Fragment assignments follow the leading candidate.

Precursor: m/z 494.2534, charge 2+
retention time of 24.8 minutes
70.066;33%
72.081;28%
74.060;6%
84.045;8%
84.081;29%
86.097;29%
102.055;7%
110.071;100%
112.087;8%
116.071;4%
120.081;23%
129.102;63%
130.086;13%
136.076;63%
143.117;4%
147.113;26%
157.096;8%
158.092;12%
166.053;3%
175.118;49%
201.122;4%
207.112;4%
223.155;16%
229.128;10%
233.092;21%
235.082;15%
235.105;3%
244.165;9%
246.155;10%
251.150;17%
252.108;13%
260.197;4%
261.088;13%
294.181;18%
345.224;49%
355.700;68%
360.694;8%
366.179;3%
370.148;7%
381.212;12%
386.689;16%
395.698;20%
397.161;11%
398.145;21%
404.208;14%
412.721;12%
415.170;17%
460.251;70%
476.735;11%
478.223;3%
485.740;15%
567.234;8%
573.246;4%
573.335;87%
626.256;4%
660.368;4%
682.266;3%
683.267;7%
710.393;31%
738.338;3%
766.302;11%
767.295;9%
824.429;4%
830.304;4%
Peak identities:
  175.118 y1
  246.155 y2
  345.224 y3
  460.251 y4
  573.335 y5
  710.393 y6
  355.700 y6++
  824.429 y7
  412.721 y7++
  415.170 b3
  158.092 y1-NH3
  229.128 y2-NH3
  404.208 y7-NH3++
  261.088 b2-NH3
  397.161 b3-H2O
  398.145 b3-NH3
  626.256 b5-NH3
  485.740 parent-NH3++
  223.155 internal HL-CO
  251.150 internal HL
  252.108 internal NH
  366.179 internal HLD
  72.081 imm(V)
  86.097 imm(L/I)
  110.071 imm(H)
  112.087 imm(R-NH3)
  136.076 imm(Y)
Peptide call: YNHLDVAR (prob. 99%)
Mods: none
Chemical formula: C43H66N14O13
Precursor error: -1.1 ppm
Intensity explained: 64%
Bonds covered: 7 of 7
Taxon: Mytilus edulis
Precursor neutral mass: 986.492 Da

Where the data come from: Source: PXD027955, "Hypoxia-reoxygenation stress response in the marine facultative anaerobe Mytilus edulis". Organism: Mytilus edulis. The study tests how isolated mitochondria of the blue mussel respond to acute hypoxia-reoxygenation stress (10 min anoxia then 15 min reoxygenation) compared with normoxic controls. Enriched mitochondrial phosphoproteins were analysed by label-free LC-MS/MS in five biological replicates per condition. Sample details: material: digestive gland mitochondria; extract: phosphoprotein enrichment; treatment: hypoxia-reoxygenation (10 min anoxia, 15 min reoxygenation). Peptides were produced with trypsin as the protease. Note that the instrument was Q Exactive.